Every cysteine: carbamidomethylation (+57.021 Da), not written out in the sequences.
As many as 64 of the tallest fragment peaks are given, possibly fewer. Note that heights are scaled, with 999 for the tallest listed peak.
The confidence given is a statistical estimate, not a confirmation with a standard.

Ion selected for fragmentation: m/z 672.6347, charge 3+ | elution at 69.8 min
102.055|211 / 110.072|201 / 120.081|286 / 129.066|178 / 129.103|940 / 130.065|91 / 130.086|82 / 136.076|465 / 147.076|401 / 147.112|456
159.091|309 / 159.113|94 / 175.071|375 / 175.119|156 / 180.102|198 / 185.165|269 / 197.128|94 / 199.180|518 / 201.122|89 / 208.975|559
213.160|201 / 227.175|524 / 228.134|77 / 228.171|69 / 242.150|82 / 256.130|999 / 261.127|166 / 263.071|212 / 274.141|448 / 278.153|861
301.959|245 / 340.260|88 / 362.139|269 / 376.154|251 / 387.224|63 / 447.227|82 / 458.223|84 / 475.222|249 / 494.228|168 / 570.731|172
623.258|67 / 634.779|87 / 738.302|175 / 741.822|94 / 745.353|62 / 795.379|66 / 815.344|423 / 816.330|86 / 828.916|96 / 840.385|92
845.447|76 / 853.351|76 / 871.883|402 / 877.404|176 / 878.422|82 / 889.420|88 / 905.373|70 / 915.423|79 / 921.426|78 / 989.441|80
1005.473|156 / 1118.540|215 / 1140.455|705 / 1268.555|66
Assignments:
* 147.112 = y1
* 278.153 = y2
* 494.228 = y4
* 738.302 = y6
* 1140.455 = y9
* 570.731 = y9++
* 1268.555 = y10
* 634.779 = y10++
* 741.822 = y12++
* 815.344 = y13++
* 871.883 = y14++
* 921.426 = y15++
* 175.071 = b2
* 274.141 = b3
* 387.224 = b4
* 129.103 = y1-H2O
* 130.086 = y1-NH3
* 261.127 = y2-NH3
* 376.154 = y3-NH3
* 889.420 = y15-CH4SO++
* 256.130 = b3-H2O
* 147.076 = a2
* 185.165 = int VL-CO
* 213.160 = int VL
* 228.171 = int VK
* 263.071 = int M[Oxidation]D
* 362.139 = int M[Oxidation]DV
* 447.227 = int SVLM[Oxidation]
* 475.222 = int VLM[Oxidation]D
* 102.055 = imm E
* 159.091 = imm W
Call: SSVLM[Oxidation]DVKPW[Trp->Kynurenin]DDETDMK 85%
PTMs: oxidation on M5 and oxidation to kynurenine on W10 | Mass error: -2.0 ppm | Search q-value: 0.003 | Observed mass: 2014.882 Da

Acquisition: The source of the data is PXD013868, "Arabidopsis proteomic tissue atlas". The sample originates from Arabidopsis thaliana. Sample conditions: strain: Columbia-0; genotype: wild type. Enzyme used for proteolysis: trypsin. Instrument and fragmentation method: Q Exactive HF, HCD.